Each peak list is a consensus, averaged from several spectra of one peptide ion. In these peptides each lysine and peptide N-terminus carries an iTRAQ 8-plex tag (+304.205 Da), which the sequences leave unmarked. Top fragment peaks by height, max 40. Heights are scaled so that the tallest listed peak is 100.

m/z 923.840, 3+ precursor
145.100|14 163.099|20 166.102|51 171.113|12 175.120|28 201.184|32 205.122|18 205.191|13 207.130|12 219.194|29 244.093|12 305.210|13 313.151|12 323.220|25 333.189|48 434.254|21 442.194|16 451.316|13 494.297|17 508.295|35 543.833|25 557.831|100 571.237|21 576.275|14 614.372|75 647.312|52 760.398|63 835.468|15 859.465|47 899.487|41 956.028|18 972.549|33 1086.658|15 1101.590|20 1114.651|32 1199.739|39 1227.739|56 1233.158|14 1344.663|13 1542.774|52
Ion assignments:
- y(1) +R, 175.12
- y(3) +AS, 333.19
- y(5) +QD, 576.28
- y(6) +A, 647.31
- y(7) +I, 760.40
- y(8) +V, 859.47
- y(9) +L, 972.55
- y(10) +E, 1101.59
- y(14), 1542.77
- b(1) +E, 434.25
- b(7)²⁺, 508.30
- b(8) +V, 1114.65
- b(8)²⁺, 557.83
- b(9) +I, 1227.74
- b(9)²⁺, 614.37
- b(14)²⁺, 899.49
- b(15)²⁺ +L, 956.03
- a(8), 1086.66
- a(9), 1199.74
- int AV, 171.11
- int NE, 244.09
- int PTN, 313.15
- int PTNE, 442.19
- int PTNEE, 571.24
- intact tag, 305.21
First choice: EGTRPAVVIPTNEELVIAQDASR (very strong, 99%)
Mods: only the fixed ones
Calculated mass: 2768.4975 Da
Bonds covered: 12 of 22
Protein match: Acetate kinase (ackA, P0A6A3)
Species: Escherichia coli
Stretches of unproven order: G2-V7, P10-E13, Q19-D20, A21-S22

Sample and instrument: The sample comes from Escherichia coli. Fragmentation = HCD.